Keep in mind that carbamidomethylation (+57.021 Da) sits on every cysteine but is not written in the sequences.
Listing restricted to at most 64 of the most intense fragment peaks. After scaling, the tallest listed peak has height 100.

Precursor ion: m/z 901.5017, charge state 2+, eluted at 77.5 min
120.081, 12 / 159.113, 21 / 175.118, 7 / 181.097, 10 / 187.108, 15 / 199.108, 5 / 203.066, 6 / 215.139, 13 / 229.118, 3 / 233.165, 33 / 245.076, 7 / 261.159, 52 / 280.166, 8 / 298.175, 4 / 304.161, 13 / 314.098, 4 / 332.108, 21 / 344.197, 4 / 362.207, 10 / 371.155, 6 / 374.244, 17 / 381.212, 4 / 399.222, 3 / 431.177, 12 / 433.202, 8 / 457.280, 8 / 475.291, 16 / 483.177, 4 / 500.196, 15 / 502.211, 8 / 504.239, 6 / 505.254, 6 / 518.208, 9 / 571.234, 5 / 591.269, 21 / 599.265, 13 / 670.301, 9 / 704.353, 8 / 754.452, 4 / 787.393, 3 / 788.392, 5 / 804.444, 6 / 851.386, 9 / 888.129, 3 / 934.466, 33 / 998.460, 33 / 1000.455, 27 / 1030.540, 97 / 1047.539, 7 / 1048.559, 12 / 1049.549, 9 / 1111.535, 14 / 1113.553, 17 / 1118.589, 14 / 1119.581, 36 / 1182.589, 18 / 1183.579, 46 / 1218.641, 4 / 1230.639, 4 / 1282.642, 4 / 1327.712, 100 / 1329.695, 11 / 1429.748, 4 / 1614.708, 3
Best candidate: IFLTPTVPESIVQETK (confidence 90%)
Modifications: none
Calculated mass: 1800.9873 Da
Intensity explained: 39%
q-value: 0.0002
Residues the ladder does not order: I1-F2, P5-V7, P8-E9, S10-K16
Fragment assignments:
F immonium: 120.081
a2: 233.165
b2: 261.159
internal PTV-H2O: 280.166
internal PTV: 298.175
internal FLT-H2O: 344.197
internal FLT: 362.207
b3: 374.244
internal TPTV: 399.222
b4-H2O: 457.280
b4: 475.291
b7-H2O: 754.452
y7: 804.444
y9: 1030.540
y12: 1327.712
Likely also present: SVSDEVAIFM[Oxidation]ISAEER (2+), giving y1 175.118, b2 187.108, y2 304.161, y3 433.202, y4 504.239, b5 518.208, y5 591.269, y6 704.353, y7 851.386, y8 998.460

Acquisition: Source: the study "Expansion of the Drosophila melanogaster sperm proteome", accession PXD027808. Sample: Drosophila melanogaster. Experimental condition: strain: w1118; material: sperm from seminal vesicles; time: 7 days old; medium: cornmeal medium. Enzyme: trypsin. Which instrument? Q Exactive.